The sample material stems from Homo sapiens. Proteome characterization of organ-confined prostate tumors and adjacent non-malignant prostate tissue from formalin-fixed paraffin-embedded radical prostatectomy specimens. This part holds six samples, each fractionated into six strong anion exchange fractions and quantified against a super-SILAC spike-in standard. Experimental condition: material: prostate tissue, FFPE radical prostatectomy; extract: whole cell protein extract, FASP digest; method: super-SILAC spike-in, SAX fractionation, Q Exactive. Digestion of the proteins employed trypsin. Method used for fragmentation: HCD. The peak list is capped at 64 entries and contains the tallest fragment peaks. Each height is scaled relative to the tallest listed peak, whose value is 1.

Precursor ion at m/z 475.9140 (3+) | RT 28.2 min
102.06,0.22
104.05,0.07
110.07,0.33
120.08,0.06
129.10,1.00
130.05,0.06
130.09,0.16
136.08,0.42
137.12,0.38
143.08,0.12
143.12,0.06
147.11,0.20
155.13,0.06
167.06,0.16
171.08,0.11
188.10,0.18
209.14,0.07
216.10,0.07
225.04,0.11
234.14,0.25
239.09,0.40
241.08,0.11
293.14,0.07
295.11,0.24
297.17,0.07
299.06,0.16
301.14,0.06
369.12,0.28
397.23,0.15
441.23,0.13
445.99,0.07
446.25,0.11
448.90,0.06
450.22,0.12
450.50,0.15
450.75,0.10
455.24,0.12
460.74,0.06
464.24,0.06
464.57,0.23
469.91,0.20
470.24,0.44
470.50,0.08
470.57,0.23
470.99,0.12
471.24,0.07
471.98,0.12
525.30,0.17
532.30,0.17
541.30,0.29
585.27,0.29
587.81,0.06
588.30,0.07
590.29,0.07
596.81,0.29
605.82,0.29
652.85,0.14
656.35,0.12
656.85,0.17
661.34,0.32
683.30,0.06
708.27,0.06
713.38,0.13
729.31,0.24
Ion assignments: 147.11 -> y1 +K, 234.14 -> y2 +S, 525.30 -> y4 +YK, 541.30 -> y9++, 605.82 -> y10++ +E, 656.35 -> y11++ +T, 216.10 -> b2 +NT, 129.10 -> y1-H2O, 130.09 -> y1-NH3, 532.30 -> y9-H2O++, 596.81 -> y10-H2O++, 188.10 -> a2, 469.91 -> prec-H2O+++, 470.24 -> prec-NH3+++, 102.06 -> immonium E, 136.08 -> immonium Y, 656.85 -> y11++ iso1
Peptide matches:
1) NTEEEGLKYKSK | firm
Calculated mass: 1424.7147 Da | Precursor mass error: +3.8 ppm | Organism: Homo sapiens | Observed mass: 1424.720 Da